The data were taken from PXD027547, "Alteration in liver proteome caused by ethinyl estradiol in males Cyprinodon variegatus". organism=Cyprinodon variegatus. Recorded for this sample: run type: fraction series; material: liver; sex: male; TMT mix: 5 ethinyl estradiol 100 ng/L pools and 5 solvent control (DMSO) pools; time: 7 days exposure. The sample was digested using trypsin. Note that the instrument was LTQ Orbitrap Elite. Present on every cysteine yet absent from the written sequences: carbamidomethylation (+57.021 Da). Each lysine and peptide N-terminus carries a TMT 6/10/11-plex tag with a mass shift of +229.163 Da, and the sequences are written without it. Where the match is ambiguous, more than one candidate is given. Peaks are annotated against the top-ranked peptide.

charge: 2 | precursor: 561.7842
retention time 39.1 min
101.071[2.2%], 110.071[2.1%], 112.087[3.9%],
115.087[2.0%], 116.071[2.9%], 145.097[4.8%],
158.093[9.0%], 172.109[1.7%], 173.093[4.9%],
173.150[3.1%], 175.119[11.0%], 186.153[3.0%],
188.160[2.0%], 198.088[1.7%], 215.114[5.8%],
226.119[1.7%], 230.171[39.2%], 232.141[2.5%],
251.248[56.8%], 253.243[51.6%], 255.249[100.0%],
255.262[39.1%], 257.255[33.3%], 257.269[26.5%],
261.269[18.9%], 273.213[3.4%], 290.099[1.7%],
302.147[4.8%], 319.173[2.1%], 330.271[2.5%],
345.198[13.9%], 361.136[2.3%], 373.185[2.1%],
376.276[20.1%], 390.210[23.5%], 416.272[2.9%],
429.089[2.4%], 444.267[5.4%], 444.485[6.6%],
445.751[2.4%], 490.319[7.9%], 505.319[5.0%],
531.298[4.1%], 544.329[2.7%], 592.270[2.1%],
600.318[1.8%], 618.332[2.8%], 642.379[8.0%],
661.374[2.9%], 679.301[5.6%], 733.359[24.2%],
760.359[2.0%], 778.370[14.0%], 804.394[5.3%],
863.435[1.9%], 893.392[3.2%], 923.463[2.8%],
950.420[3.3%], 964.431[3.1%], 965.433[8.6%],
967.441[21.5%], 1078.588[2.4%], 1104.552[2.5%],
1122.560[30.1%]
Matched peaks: y1 = 175.12, y2 = 232.14, y3 = 319.17, y4 = 390.21, y6 = 592.27, y7 = 679.30, y8 = 778.37, b1 = 345.20, b2 = 444.27, b3 = 531.30, b4 = 618.33, b5 = 733.36, b6 = 804.39, y1-NH3 = 158.09, y2-NH3 = 215.11, y3-NH3 = 302.15, y4-NH3 = 373.19, y8-H2O = 760.36, b4-H2O = 600.32, a2 = 416.27, prec = 1122.56, internal-SSD = 290.10, internal-SSDA = 361.14, imm. R-NH3 = 112.09, cleaved tag = 230.17
Sequences that fit:
1. DVSSDASGR [99%]
Molecular formula: C41[13C]4H76N13[15N]O19
Backbone bonds with an ion: 8 of 8
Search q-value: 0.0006
Source protein: Zgc:136439 (A0A3Q2E7J9)
Species: Cyprinodon variegatus
Neutral mass: 1121.554 Da
Residues the ladder does not order: none